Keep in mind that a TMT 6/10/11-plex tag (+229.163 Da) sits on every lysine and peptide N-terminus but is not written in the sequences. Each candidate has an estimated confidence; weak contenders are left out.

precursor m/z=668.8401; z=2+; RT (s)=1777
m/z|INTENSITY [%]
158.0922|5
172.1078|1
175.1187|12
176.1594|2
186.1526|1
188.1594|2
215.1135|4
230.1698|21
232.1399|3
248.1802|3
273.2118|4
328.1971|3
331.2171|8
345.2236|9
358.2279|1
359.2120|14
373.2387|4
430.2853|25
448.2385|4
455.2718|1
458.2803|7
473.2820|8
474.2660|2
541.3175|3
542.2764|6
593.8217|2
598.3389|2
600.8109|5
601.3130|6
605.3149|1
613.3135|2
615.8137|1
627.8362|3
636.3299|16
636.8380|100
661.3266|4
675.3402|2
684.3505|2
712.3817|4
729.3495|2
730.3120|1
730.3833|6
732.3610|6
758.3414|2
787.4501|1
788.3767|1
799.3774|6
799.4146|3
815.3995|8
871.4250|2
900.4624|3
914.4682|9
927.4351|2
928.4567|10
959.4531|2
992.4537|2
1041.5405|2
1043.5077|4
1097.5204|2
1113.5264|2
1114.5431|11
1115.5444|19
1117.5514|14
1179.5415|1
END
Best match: EVM[+15.9949]GNSELGR [0.99]
Mods: oxidation on M3 | Elemental formula: C51[13C]4H94N15[15N]O20S | Calculated mass: 1335.6656 Da | Precursor mass error: +0.1 ppm | Explained intensity: 62% | Backbone bonds with an ion: 8 of 9 | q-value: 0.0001 | Residues the ladder does not order: N5-S6
Fragment annotation:
- 158.0922: y1-NH3
- 175.1187: y1
- 215.1135: y2-NH3
- 230.1698: cleaved tag
- 232.1399: y2
- 328.1971: y3-NH3
- 331.2171: a1
- 345.2236: y3
- 359.2120: b1
- 430.2853: a2
- 458.2803: b2
- 474.2660: y4
- 541.3175: b3-CH4SO
- 598.3389: b4-CH4SO
- 605.3149: b3
- 636.8380: parent-CH4SO(2+)
- 675.3402: y6
- 712.3817: b5-CH4SO
- 732.3610: y7
- 799.4146: b6-CH4SO
- 815.3995: y8-CH4SO
- 914.4682: y9-CH4SO
- 928.4567: b7-CH4SO
- 992.4537: b7
- 1041.5405: b8-CH4SO

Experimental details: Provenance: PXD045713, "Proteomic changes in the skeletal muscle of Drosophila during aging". Derived from Drosophila melanogaster. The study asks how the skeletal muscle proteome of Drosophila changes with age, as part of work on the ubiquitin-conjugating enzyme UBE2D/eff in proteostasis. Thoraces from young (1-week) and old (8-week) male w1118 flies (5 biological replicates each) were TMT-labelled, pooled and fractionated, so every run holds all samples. Conditions of this sample: run type: fraction series; strain: w1118; material: thorax (skeletal muscle), male; mixed conditions: age 1 week and 8 weeks; fraction: 6. The peptides result from digestion with trypsin. Instrument: Orbitrap Fusion, HCD.